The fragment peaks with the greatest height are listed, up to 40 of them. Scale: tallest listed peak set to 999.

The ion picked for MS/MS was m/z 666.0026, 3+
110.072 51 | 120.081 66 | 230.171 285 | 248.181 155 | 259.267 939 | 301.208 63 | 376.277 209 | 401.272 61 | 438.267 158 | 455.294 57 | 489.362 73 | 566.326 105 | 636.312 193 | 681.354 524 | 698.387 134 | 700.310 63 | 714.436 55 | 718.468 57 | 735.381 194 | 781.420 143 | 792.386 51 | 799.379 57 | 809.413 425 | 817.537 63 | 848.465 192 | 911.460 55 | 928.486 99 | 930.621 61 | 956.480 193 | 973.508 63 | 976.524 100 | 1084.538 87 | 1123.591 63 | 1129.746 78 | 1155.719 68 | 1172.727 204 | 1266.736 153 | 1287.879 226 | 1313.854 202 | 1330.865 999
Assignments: b4 (681.354) | b5 (809.413) | cleaved tag (230.171) | y7-CH4SO (735.381) | y6-CH4SO (636.312) | b6 (956.480) | y8-CH4SO (848.465) | b2 (438.267) | a5 (781.420) | b3 (566.326) | y9-CH4SO (976.524) | a6 (928.486) | b7 (1084.538) | Imm-F (120.081) | y10-CH4SO (1123.591) | y6 (700.310) | b1 (301.208) | y7 (799.379) | Imm-H (110.072) | b5-NH3 (792.386)
Best candidate: [TMT6plex]-AHQDQFQLVSM[Oxidation]SFGR (99%)
Calculated mass: 1994.9835 Da | Precursor mass error: +1.2 ppm | Share of listed intensity explained: 44% | Protein: 1-deoxy-D-xylulose 5-phosphate reductoisomerase (dxr, O31753) | Location: 23-37 | Precursor neutral mass: 1994.986 Da | Order not shown by the fragments: S10-R15

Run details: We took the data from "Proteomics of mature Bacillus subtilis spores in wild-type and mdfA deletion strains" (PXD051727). Sample origin: Bacillus subtilis PY79. Sample conditions: strain: PY79; material: mature spores; extract: high pH reversed-phase peptide fraction; fraction: 6. The sample was digested using trypsin. Acquisition was done on Orbitrap Fusion.